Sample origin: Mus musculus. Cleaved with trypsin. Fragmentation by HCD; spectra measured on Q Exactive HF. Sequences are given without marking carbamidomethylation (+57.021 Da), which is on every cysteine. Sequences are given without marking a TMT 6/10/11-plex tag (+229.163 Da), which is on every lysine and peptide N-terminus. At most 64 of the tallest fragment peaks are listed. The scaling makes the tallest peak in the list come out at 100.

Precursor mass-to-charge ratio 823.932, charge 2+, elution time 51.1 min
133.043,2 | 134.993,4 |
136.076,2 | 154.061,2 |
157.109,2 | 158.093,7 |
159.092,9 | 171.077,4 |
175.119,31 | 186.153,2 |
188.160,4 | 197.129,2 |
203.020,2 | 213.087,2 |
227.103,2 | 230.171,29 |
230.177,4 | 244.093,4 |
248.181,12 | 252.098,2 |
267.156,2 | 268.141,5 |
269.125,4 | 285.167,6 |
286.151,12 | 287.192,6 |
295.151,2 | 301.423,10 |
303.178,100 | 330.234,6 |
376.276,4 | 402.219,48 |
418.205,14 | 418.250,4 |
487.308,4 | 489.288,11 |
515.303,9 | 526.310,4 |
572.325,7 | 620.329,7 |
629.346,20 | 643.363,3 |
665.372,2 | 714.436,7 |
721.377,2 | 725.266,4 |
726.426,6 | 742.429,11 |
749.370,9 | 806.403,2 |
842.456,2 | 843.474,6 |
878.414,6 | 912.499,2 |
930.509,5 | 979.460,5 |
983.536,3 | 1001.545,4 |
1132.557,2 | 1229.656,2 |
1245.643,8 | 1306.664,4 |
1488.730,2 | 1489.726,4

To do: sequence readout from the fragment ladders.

The precursor ion (m/z 823.932, charge 2+) has a neutral mass of 1645.849 Da.

y series from the C-terminal end, starting value H2O + H+ (19.018):
y1 175.119: +156.101 = R
y2 303.178: +128.059 = Q
y3 418.205: +115.027 = possibly D
y? 1132.557: +714.352 = a stretch of undetermined residues
y? 1245.643: +113.086 = L/I
Taking the last y ion from MH+ leaves 401.21 = tentatively D + G, after taking off the terminal +229.16, order unknown

b series, read from the N-terminus, beginning at a proton (1.007):
b1 287.192: +286.185 = G with the terminal +229.16
b2 402.219: +115.027 = D
b3 515.303: +113.084 = L/I
b4 572.325: +57.022 = G
b5 629.346: +57.021 = G
b6 742.429: +113.083 = L/I
b7 843.474: +101.045 = T
b8 930.509: +87.035 = S
b9 1001.545: +71.036 = A
b11 1229.656: +228.111 = tentatively D + L/I, or E + V, or M + P, order unknown
The whole peptide (MH+ - H2O) lies 399.19 above the last b ion, matching a stretch of undetermined residues

Partial sequence: GDLGGLTSA(228.111 Da)(115.027 Da)QR. L stands for leucine or isoleucine, which have the same mass.

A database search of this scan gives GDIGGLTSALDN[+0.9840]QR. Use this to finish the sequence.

228.111: LD, 228.111 by calculation
115.027: N[+0.9840], 115.027 by calculation
Calculated mass 1645.847 Da; observed 1645.849 Da.

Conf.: very strong
Fragment matches:
ion	m/z
y1-H2O	157.109
y1-NH3	158.093
y1	175.119
tag ion	230.171
N[+0.9840]Q internal	244.093
y2-H2O	285.167
y2-NH3	286.151
b1	287.192
y2	303.178
b2	402.219
y3	418.205
a3	487.308
b3	515.303
b4	572.325
b5	629.346
a6	714.436
b6	742.429
b7	843.474
b8-H2O	912.499
b8	930.509
b9-H2O	983.536
b9	1001.545
y11	1132.557
b11	1229.656
y12	1245.643